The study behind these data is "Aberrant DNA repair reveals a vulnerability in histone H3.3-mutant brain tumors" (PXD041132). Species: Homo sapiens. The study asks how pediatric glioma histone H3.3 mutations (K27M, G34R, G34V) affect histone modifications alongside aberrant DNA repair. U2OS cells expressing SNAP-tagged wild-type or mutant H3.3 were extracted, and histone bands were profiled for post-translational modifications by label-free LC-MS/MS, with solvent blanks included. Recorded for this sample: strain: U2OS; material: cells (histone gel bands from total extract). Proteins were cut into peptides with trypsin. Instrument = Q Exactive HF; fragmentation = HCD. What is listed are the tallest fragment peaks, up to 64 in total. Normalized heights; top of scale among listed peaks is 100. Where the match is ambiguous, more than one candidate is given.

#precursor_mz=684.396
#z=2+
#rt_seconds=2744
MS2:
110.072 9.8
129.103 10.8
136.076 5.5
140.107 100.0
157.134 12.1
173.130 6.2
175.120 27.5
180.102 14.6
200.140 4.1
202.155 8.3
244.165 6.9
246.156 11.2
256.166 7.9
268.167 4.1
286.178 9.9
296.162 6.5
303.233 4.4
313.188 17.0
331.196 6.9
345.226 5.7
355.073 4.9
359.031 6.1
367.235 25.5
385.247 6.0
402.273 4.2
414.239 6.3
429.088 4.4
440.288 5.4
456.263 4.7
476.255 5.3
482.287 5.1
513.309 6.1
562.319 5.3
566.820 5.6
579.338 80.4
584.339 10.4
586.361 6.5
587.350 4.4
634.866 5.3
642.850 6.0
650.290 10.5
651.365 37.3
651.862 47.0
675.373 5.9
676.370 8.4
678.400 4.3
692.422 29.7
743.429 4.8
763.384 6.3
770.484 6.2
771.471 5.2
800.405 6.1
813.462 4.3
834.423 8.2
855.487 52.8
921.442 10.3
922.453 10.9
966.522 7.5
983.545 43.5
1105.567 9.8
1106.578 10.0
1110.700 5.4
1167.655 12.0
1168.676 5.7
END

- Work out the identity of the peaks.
  175.120 y1 +R, 246.156 y2 +A, 345.226 y3 +V, 482.287 y4 +H, 579.338 y5 +P, 692.422 y6 +L, 855.487 y7 +Y, 983.545 y8 +Q, 1167.655 y9 +K(prop), 584.339 y9(2+), 634.866 y10(2+) +T, 385.247 b3 +VTK(prop), 513.309 b4 +Q, 676.370 b5 +Y, 562.319 y5-NH3, 966.522 y8-NH3, 367.235 b3-H2O, 173.130 a2, 268.167 internal-TK(prop)-H2O, 286.178 internal-TK(prop), 313.188 internal-K(prop)Q, 414.239 internal-TK(prop)Q, 476.255 internal-K(prop)QY, 110.072 imm H, 136.076 imm Y

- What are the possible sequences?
  VTK(prop)QYLPHVAR, 90%

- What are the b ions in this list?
  b3, b4 and b5.

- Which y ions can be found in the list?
  y1, y2, y3, y4, y5, y6, y7, y8, y9 and y10.

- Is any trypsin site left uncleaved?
  Count: 0.

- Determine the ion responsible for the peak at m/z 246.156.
  m/z 246.156 is labelled y2, which refers to the last 2 residues (AR), charge 1+.